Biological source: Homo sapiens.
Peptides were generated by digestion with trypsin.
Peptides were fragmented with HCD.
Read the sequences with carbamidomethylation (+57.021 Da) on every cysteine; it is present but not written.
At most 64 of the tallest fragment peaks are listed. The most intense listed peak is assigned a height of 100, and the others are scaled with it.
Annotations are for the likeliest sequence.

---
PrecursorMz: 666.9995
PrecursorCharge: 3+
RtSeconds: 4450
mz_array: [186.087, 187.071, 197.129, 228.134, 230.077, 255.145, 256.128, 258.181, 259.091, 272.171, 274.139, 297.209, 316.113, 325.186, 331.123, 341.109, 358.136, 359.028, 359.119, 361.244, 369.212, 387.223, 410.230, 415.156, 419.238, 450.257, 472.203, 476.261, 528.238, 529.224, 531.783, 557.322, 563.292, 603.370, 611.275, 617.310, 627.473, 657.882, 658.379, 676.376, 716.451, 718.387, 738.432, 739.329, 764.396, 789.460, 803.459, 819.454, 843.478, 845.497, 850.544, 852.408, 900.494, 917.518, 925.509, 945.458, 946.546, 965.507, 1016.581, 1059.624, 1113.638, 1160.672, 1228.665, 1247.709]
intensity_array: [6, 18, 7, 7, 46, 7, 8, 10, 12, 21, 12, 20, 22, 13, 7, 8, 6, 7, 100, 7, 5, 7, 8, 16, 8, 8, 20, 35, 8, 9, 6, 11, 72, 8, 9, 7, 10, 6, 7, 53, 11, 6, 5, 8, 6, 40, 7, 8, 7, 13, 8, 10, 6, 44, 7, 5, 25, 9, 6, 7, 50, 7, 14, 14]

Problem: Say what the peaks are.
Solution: y2+ at 272.171; y3+ at 419.238; y4+ at 476.261; y5+ at 563.292; y6+ at 676.376; y7+ at 789.460; y8+ at 917.518; y9+ at 1016.581; y10+ at 1113.638; y10++ at 557.322; y11+ at 1228.665; y15++ at 764.396; b2+ at 230.077; b3+ at 359.119; b4+ at 472.203; b5+ at 529.224; y2-NH3+ at 255.145; y8-NH3+ at 900.494; y8-H2O++ at 450.257; b3-H2O+ at 341.109; a3+ at 331.123; int. GQ at 186.087; int. PV at 197.129; int. VQ at 228.134; int. EE at 259.091; int. PVQ at 325.186; int. GGQD at 358.136

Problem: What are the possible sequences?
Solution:
  (carb)-GEELGGGQDPVQLLSGFPR | 0.99

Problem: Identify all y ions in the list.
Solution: y2, y3, y4, y5, y6, y7, y8, y9, y10, y11 and y15.

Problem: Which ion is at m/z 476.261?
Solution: m/z 476.261: y4+, the last 4 residues (GFPR), charge 1+.

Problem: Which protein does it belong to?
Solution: UBX domain-containing protein 1 (UBXN1, Q04323), residues 248 to 266.